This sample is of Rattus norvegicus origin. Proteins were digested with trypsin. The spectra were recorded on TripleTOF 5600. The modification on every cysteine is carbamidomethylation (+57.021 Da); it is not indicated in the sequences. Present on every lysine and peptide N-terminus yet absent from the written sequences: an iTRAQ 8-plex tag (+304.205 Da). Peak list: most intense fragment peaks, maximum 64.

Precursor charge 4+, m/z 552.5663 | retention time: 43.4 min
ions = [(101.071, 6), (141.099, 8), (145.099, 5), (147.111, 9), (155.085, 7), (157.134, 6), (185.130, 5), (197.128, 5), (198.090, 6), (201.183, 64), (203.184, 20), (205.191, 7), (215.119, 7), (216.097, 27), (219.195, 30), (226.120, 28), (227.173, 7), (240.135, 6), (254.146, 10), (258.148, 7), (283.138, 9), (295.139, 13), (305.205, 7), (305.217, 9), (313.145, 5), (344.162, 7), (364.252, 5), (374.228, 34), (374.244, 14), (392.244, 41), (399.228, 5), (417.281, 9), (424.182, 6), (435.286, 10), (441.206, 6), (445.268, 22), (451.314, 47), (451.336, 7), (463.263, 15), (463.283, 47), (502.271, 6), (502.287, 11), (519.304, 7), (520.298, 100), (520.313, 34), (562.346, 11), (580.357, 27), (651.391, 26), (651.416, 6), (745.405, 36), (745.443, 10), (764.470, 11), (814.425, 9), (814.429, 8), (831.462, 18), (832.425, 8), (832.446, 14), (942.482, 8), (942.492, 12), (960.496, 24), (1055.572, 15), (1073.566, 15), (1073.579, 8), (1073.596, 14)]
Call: SAGPQSQLLASVIAEK (99%)
PTMs: only the fixed ones
Formula: C83[13C]14H167N25[15N]2O30
Calculated monoisotopic mass: 2206.2783 Da
Cleavages seen: 11 of 15
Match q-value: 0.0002
Protein: Beta-adducin (Add2, Q05764)
Taxon: Rattus norvegicus
Precursor neutral mass: 2206.236 Da
Order not shown by the fragments: P4-Q5, L9-V12
Fragment ions:
451.314: y1
580.357: y2
651.391: y3
764.470: y4
392.244: b1
463.283: b2
520.298: b3
745.405: b5
832.446: b6
960.496: b7
1073.596: b8
562.346: y2-H2O
374.228: y4-NH3++
445.268: b2-H2O
502.287: b3-H2O
814.429: b6-H2O
942.492: b7-H2O
1055.572: b8-H2O
364.252: a1
435.286: a2
216.097: internal QS
227.173: internal LL
283.138: internal GPQ
295.139: internal PQS-H2O
313.145: internal PQS
441.206: internal PQSQ
101.071: immonium Q